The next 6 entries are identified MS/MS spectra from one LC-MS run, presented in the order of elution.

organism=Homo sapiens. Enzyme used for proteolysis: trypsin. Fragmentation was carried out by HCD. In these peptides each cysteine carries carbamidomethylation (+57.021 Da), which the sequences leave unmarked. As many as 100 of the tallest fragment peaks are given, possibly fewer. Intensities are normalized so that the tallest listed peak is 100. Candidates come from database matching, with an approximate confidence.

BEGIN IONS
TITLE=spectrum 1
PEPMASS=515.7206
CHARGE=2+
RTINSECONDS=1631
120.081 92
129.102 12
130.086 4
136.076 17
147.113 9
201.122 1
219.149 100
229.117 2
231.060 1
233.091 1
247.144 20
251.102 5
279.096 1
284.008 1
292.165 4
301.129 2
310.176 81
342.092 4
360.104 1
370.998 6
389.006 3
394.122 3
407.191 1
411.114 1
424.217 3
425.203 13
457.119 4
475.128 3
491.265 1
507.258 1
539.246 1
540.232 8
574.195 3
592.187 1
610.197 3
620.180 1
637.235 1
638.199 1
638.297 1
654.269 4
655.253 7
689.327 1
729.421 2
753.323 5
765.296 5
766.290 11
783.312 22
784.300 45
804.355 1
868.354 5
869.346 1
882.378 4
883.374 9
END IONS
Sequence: FVEDDN[+0.9840]YK - very strong, 99%
Chemical formula: C46H63N9O18
Explained intensity: 84%
Observed mass: 1029.427 Da
Peak labels:
ion	m/z
y(1)	147.113
y(2)	310.176
y(3)	425.203
y(4)	540.232
y(5)	655.253
y(6)	784.300
y(7)	883.374
b(2)	247.144
y(1)-H2O	129.102
y(1)-NH3	130.086
y(2)-H2O	292.165
y(3)-H2O	407.191
y(6)-H2O	766.290
a(2)	219.149
int(VE-CO)	201.122
int(VE)	229.117
int(DD)	231.060
int(N[+0.9840]Y-CO)	251.102
int(N[+0.9840]Y)	279.096
int(EDD-H2O)	342.092
int(EDD)	360.104
int(DN[+0.9840]Y)	394.122
int(EDDN[+0.9840])	475.128
imm. F	120.081
imm. Y	136.076

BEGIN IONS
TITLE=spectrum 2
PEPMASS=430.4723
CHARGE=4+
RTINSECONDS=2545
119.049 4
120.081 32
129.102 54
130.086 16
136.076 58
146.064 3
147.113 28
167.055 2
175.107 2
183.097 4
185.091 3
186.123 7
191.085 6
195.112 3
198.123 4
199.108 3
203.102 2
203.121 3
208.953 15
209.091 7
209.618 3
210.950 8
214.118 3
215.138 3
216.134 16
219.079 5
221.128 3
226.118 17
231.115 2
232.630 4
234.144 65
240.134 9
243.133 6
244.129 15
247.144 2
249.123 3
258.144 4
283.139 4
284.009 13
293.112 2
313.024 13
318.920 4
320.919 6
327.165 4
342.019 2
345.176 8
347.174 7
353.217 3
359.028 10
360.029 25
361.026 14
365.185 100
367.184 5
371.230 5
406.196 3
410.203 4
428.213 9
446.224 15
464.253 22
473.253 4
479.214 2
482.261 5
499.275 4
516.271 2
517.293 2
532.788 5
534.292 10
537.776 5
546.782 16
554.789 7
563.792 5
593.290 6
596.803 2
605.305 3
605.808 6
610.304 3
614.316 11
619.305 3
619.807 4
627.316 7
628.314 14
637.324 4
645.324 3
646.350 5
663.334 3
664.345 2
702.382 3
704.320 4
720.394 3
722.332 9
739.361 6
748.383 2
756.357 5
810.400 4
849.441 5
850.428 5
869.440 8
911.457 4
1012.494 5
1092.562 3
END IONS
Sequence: DKTTFEKLEYVMSK - very strong, 99%
Chemical formula: C77H123N17O25S
Explained intensity: 73%
Taxon: Homo sapiens
Observed mass: 1717.860 Da
Peak labels:
ion	m/z
y(1)	147.113
y(2)	234.144
y(3)	365.185
y(3)²⁺	183.097
y(4)	464.253
y(4)²⁺	232.630
y(5)	627.316
y(6)	756.357
y(7)	869.440
y(8)²⁺	499.275
y(9)²⁺	563.792
y(10)²⁺	637.324
b(2)	244.129
b(3)	345.176
b(4)	446.224
b(5)	593.290
b(6)	722.332
b(7)	850.428
b(8)²⁺	482.261
b(9)	1092.562
b(9)²⁺	546.782
b(10)²⁺	628.314
y(1)-H2O	129.102
y(1)-NH3	130.086
y(3)-H2O	347.174
y(9)-H2O²⁺	554.789
b(2)-H2O	226.118
b(3)-H2O	327.165
b(4)-H2O	428.213
b(6)-H2O	704.320
b(8)-H2O²⁺	473.253
b(9)-H2O²⁺	537.776
b(10)-H2O²⁺	619.305
b(10)-NH3²⁺	619.807
a(2)	216.134
int(TT-CO)	175.107
int(TT-H2O)	185.091
int(MS-CO)	191.085
int(TT)	203.102
int(VM-CO)	203.121
int(LE-CO)	215.138
int(MS)	219.079
int(TF-CO)	221.128
int(VM)	231.115
int(EK-H2O)	240.134
int(LE)	243.133
int(TF)	249.123
int(EK)	258.144
int(EY)	293.112
int(EKL-H2O)	353.217
int(EKL)	371.230
int(LEY)	406.196
int(TTFE)	479.214
int(KLEY)	534.292
imm. F	120.081
imm. Y	136.076

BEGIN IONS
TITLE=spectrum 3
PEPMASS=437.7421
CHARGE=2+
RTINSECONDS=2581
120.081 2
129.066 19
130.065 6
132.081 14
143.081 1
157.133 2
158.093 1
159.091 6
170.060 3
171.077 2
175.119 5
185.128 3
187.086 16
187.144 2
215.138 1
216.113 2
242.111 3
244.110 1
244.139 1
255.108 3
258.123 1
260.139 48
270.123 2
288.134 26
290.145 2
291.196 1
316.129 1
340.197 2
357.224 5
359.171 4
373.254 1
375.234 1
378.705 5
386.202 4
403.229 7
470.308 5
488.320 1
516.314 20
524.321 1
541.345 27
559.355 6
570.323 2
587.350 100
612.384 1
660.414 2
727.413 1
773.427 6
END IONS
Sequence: TWALLN[+0.9840]R - very strong, 99%
Chemical formula: C40H63N11O11
Explained intensity: 65%
Taxon: Homo sapiens
Observed mass: 873.470 Da
Peak labels:
ion	m/z
y(1)	175.119
y(2)	290.145
y(3)	403.229
y(4)	516.314
y(5)	587.350
y(6)	773.427
b(2)	288.134
b(3)	359.171
y(1)-NH3	158.093
y(3)-NH3	386.202
y(5)-NH3	570.323
y(6)-NH3²⁺	378.705
b(2)-H2O	270.123
a(2)	260.139
int(AL-CO)	157.133
int(AL)	185.128
int(WA)	258.123
imm. W	159.091

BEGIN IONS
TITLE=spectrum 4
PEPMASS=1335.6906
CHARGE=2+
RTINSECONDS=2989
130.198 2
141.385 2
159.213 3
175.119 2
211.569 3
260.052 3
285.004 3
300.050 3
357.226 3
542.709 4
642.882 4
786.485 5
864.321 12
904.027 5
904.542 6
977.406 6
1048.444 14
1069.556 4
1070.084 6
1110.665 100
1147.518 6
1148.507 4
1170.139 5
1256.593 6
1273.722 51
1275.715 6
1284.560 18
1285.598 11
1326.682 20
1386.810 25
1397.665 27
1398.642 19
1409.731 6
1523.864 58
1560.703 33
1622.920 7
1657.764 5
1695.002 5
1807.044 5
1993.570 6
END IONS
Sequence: ASSSAESEDLAVHLYPGAVTIQGVLR - strong, 90%
Chemical formula: C116H188N32O40
Explained intensity: 78%
Taxon: Homo sapiens
Observed mass: 2669.367 Da
Peak labels:
ion	m/z
y(1)	175.119
y(7)	786.485
y(11)	1110.665
y(12)	1273.722
y(13)	1386.810
y(14)	1523.864
y(15)	1622.920
y(17)	1807.044
y(17)²⁺	904.027
b(9)	864.321
b(10)	977.406
b(11)	1048.444
b(12)	1147.518
b(13)	1284.560
b(14)	1397.665
b(15)	1560.703
b(16)	1657.764
precursor-H2O²⁺	1326.682

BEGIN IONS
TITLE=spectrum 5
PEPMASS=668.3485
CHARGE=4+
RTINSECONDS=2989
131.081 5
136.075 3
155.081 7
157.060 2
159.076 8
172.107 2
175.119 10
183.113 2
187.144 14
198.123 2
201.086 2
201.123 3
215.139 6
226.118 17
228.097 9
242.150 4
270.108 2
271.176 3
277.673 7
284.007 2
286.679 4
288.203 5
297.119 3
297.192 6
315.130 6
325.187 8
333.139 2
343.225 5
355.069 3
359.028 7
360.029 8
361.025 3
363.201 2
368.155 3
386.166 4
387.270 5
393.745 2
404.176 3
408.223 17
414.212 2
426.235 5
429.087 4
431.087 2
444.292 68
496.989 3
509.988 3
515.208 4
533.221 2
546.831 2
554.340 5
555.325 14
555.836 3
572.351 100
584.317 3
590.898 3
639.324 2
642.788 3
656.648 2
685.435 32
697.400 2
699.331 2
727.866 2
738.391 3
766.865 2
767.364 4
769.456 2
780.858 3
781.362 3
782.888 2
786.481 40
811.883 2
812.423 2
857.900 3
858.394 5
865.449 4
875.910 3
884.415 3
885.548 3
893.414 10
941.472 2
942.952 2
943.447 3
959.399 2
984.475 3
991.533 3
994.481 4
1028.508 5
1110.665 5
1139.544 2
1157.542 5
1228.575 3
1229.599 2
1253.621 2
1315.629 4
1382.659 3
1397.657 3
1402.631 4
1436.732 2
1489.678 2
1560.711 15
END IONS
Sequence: ASSSAESEDLAVHLYPGAVTIQGVLR - very strong, 99%
Chemical formula: C116H188N32O40
Explained intensity: 74%
Taxon: Homo sapiens
Observed mass: 2669.365 Da
Peak labels:
ion	m/z
y(1)	175.119
y(2)	288.203
y(3)	387.270
y(4)	444.292
y(5)	572.351
y(5)²⁺	286.679
y(6)	685.435
y(6)²⁺	343.225
y(7)	786.481
y(7)²⁺	393.745
y(8)	885.548
y(11)	1110.665
y(11)²⁺	555.836
b(2)	159.076
b(4)	333.139
b(5)	404.176
b(6)	533.221
b(13)²⁺	642.788
b(14)	1397.657
b(14)²⁺	699.331
b(15)	1560.711
b(15)²⁺	780.858
b(17)²⁺	857.900
b(18)²⁺	893.414
b(19)²⁺	942.952
y(2)-NH3	271.176
y(5)-NH3	555.325
y(7)-NH3	769.456
y(11)-H2O²⁺	546.831
b(3)-H2O	228.097
b(4)-H2O	315.130
b(5)-H2O	386.166
b(6)-H2O	515.208
b(10)-H2O	959.399
b(18)-H2O²⁺	884.415
b(20)-H2O²⁺	984.475
a(2)	131.081
int(PG)	155.081
int(VT-H2O)	183.113
int(TI-CO)	187.144
int(AE)	201.086
int(VT)	201.123
int(TI)	215.139
int(PGA)	226.118
int(IQ)	242.150
int(PGAV)	325.187
int(HLY)	414.212
int(PGAVT)	426.235
imm. Y	136.075
b(15)²⁺+i	781.362
b(17)²⁺+i	858.394
b(19)²⁺+i	943.447

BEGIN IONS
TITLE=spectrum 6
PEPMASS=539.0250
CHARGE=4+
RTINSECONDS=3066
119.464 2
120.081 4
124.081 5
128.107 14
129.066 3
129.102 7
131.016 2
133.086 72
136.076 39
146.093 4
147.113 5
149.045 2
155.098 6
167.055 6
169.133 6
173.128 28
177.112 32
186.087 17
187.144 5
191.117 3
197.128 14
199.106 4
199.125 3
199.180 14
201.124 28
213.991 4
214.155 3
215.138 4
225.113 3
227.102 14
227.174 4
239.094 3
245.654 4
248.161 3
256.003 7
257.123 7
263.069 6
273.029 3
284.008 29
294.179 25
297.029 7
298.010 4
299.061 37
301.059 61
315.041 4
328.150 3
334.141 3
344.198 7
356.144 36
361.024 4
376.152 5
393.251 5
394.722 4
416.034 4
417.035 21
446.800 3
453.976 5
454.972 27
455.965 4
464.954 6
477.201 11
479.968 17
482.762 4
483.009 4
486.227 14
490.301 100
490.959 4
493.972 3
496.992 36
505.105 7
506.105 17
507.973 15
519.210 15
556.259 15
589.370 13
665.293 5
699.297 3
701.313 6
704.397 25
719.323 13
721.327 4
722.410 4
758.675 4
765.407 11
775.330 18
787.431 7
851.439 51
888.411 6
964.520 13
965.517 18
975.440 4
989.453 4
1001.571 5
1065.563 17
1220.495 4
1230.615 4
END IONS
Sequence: VTPEEYAGQITLM[+15.9949]DVPVFK - very strong, 99%
Chemical formula: C98H153N21O31S
Explained intensity: 43%
Taxon: Homo sapiens
Observed mass: 2152.071 Da
Peak labels:
ion	m/z
y(1)	147.113
y(2)	294.179
y(3)	393.251
y(3)²⁺	197.128
y(4)	490.301
y(4)²⁺	245.654
y(5)	589.370
y(6)	704.397
y(7)	851.439
y(8)	964.520
y(8)²⁺	482.762
y(9)	1065.563
b(2)	201.124
b(5)	556.259
b(6)	719.323
b(9)	975.440
y(1)-H2O	129.102
y(7)-CH4SO	787.431
y(9)-CH4SO	1001.571
b(6)-H2O	701.313
a(2)	173.128
int(AGQ)	257.123
int(TPE)	328.150
int(PVF)	344.198
int(PEE)	356.144
int(LM[+15.9949]D)	376.152
int(TLM[+15.9949]D)	477.201
int(PEEY)	519.210
imm. F	120.081
imm. Y	136.076